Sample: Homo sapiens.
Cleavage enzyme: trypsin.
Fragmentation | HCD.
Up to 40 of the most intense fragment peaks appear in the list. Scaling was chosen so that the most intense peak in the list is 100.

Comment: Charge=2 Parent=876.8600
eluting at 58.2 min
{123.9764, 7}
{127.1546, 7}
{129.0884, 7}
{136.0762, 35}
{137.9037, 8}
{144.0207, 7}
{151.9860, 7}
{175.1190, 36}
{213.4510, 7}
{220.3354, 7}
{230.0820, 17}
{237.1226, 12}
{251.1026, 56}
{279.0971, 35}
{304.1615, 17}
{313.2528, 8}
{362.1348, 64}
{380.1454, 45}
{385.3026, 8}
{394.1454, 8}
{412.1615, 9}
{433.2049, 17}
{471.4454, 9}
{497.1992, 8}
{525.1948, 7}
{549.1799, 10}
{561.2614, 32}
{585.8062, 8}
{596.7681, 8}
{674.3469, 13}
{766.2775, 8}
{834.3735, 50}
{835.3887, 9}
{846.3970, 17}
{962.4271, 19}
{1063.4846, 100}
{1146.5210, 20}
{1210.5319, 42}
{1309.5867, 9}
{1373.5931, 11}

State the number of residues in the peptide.
A total of 13 residues.

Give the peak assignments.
{"136.0762": "immonium Y", "175.1190": "y(1)+", "251.1026": "a(2)+", "279.0971": "b(2)+", "304.1615": "y(2)+", "362.1348": "b(3)-H2O+", "380.1454": "b(3)+", "433.2049": "y(3)+", "525.1948": "b(4)-H2O+", "561.2614": "y(4)+", "674.3469": "y(5)+", "834.3735": "y(6)+", "962.4271": "y(7)+", "1063.4846": "y(8)+", "1146.5210": "y(9)-CH4SO+", "1210.5319": "y(9)+", "1309.5867": "y(10)-CH4SO+", "1373.5931": "y(10)+"}

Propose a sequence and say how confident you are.
DYTYM(ox)TQC(cam)LQEER 0.99

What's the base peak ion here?
The signal at m/z 1063.4846 is annotated y(8)+: the last 8 residues (TQCLQEER), charge 1+.